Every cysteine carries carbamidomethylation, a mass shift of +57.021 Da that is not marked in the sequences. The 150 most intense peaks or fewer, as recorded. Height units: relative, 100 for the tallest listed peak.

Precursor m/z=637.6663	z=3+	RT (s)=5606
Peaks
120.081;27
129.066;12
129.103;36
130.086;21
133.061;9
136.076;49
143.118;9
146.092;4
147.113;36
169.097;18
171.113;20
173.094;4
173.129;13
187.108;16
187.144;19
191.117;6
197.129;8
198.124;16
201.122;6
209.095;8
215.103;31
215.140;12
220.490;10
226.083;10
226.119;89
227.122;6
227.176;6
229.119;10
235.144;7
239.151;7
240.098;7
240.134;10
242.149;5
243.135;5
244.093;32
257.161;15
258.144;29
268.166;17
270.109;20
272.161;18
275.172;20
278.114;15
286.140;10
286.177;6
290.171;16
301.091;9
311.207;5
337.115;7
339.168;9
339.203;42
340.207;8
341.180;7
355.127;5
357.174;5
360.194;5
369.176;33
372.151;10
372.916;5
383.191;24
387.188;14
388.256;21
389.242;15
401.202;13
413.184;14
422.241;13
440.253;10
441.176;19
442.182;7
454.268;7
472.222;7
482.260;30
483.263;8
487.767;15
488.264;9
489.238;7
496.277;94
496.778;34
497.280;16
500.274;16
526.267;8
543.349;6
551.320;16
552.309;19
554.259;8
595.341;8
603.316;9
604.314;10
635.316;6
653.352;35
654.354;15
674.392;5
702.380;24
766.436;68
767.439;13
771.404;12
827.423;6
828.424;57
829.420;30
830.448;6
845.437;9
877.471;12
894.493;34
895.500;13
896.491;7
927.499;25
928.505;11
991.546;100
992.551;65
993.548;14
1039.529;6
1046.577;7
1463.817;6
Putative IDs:
  VDATIIDQQVGGYYIQK 0.99
Chemical formula: C86H135N21O28; Theoretical neutral mass: 1909.9785 Da; Bond coverage: 11 of 16; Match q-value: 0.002; Measured neutral mass: 1909.977 Da; Order taken from the database: V1-D2, I6-Q9, G12-Y13
Assignments: 147.113 [y1 +K] | 275.172 [y2 +Q] | 388.256 [y3 +I] | 551.320 [y4 +Y] | 771.404 [y6 +GY] | 828.424 [y7 +G] | 927.499 [y8 +V] | 215.103 [b2 +VD] | 286.140 [b3 +A] | 387.188 [b4 +T] | 500.274 [b5 +I] | 129.103 [y1-H2O] | 130.086 [y1-NH3] | 257.161 [y2-H2O] | 369.176 [b4-H2O] | 482.260 [b5-H2O] | 595.341 [b6-H2O] | 187.108 [a2] | 258.144 [a3] | 268.166 [internal ATI-H2O] | 278.114 [internal GGY] | 286.177 [internal ATI] | 357.174 [internal IDQ] | 372.151 [internal DQQ] | 401.202 [internal DATI] | 441.176 [internal GGYY] | 136.076 [Y immonium] | 442.182 [internal GGYY isotope] | 483.263 [b5-H2O isotope] | 829.420 [y7 isotope] | 928.505 [y8 isotope]

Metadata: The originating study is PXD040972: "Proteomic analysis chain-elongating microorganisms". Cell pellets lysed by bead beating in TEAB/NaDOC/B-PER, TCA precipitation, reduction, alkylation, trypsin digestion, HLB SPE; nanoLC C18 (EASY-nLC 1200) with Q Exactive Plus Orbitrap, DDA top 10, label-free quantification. Protein cleavage by trypsin. Fragmentation | HCD.